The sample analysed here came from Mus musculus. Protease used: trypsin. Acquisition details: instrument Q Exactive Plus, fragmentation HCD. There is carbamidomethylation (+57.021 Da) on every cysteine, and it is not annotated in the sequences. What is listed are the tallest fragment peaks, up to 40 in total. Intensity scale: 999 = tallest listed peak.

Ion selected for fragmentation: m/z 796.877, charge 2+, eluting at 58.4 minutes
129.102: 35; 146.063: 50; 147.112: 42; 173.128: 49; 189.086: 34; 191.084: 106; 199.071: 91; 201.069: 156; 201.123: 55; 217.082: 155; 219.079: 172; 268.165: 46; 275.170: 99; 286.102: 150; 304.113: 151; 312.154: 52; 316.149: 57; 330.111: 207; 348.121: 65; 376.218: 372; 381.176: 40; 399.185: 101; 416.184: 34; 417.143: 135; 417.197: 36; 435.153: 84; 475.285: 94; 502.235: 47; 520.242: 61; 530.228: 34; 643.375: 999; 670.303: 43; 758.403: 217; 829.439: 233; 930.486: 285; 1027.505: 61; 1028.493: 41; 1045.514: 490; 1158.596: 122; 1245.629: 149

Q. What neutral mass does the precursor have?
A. 1591.739 Da, i.e. (m/z − 1.00728) × 2.

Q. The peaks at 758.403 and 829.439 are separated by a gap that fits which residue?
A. Peak-to-peak difference 71.036; matches alanine (A), residue mass 71.037.

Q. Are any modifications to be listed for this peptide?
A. No reportable modification.

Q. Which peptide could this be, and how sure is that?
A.
1) MSESLDTADPAVTGAK | 0.99

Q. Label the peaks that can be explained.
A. y1-H2O at 129.102, y1 at 147.112, int(SE-CO) at 189.086, a2 at 191.084, int(SE-H2O) at 199.071, b2-H2O at 201.069, y2-NH3 at 201.123, int(SE) at 217.082, b2 at 219.079, int(PAV) at 268.165, y3 at 275.170, int(SES-H2O) at 286.102, int(SES) at 304.113, int(SLD) at 316.149, b3-H2O at 330.111, b3 at 348.121, y4 at 376.218, b4-H2O at 417.143, int(SESL) at 417.197, b4 at 435.153, y5 at 475.285, b5-H2O at 530.228, y7 at 643.375, y8 at 758.403, y9 at 829.439, y10 at 930.486, y11-H2O at 1027.505, y11-NH3 at 1028.493, y11 at 1045.514, y12 at 1158.596, y13 at 1245.629

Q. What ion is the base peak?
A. The peak at m/z 643.375 is assigned to y7, which represents the last 7 residues (PAVTGAK), charge 1+.

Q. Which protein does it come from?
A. Ras-related protein Rab-3A (Rab3a, P63011), residues 187 to 202.

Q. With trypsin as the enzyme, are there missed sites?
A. No missed cleavages.

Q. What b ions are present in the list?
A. b2, b3 and b4.